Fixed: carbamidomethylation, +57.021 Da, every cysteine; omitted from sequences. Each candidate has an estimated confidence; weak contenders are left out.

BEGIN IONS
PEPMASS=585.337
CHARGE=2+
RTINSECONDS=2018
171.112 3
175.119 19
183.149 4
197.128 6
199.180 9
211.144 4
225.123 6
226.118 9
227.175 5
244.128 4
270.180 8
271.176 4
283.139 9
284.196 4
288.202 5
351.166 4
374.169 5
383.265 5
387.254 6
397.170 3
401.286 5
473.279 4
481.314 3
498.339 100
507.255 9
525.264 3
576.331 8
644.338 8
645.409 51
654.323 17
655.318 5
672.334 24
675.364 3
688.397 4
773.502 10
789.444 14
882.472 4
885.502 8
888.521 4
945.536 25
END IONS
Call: [Gln->pyro-Glu]-QLGDKFPIIR - almost certain, 99%
Calculated monoisotopic mass: 1168.6604 Da
Share of listed intensity explained: 76%
Peak identities: y4 = 498.339 | y5 = 645.409 | b6 = 672.334 | y1 = 175.119 | b6-H2O = 654.323 | y6 = 773.502 | internal-II-CO = 199.180 | b5-H2O = 507.255 | prec-H2O^2+ = 576.331 | a6 = 644.338 | a2 = 197.128 | b2 = 225.123 | y6^2+ = 387.254 | internal-II = 227.175 | y3 = 401.286 | y2 = 288.202 | internal-PI-CO = 183.149 | y8^2+ = 473.279 | internal-DK = 244.128 | internal-PI = 211.144 | b8 = 882.472 | y7 = 888.521 | y2-NH3 = 271.176 | b4 = 397.170 | b5 = 525.264 | y4-NH3 = 481.314 | internal-LG = 171.112

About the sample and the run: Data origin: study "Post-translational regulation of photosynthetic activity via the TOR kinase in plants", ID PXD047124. Material from Nicotiana benthamiana was analysed. Peptides were produced with trypsin as the protease. MS instrument: Q Exactive | fragmentation: HCD.